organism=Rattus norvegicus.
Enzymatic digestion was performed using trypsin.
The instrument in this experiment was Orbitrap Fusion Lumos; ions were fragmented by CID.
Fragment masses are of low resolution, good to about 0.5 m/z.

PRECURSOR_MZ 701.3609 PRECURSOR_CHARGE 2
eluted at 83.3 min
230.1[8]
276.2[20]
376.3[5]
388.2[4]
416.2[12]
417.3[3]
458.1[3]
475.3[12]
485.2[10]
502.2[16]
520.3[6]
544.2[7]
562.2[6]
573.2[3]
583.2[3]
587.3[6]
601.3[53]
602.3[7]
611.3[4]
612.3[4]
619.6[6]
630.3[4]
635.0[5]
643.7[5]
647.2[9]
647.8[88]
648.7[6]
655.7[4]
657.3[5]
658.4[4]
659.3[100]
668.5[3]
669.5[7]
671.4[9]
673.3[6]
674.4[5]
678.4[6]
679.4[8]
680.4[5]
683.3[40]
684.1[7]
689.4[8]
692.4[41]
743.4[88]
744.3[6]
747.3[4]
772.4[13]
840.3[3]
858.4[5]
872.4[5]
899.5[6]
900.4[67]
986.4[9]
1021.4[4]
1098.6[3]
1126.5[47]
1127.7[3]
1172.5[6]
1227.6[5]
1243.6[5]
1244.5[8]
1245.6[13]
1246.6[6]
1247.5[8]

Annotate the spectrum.
276.2 -> y2 +TR, 502.2 -> y4 +PE, 630.3 -> y5 +Q, 743.4 -> y6 +L, 858.4 -> y7 +D, 986.4 -> y8 +Q, 416.2 -> b2 +[TMT6plex]-GE, 544.2 -> b3 +Q, 659.3 -> b4 +D, 772.4 -> b5 +L, 900.4 -> b6 +Q, 1126.5 -> b8 +PE, 1227.6 -> b9 +T, 485.2 -> y4-NH3, 612.3 -> y5-H2O, 872.4 -> a6, 692.4 -> precursor-H2O++, 417.3 -> b2 M+1, 744.3 -> y6 M+1, 1127.7 -> b8 M+1

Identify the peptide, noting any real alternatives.
[TMT6plex]-GEQDLQPETR, probability 99%

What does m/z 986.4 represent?
At m/z 986.4 the ion is y8, which denotes the last 8 residues (QDLQPETR), charge 1+.

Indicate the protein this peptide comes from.
Sulfotransferase 1C1 (Sult1c1, P50237), residues 12 to 21 (shared; other genes: 1).

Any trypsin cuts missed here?
No.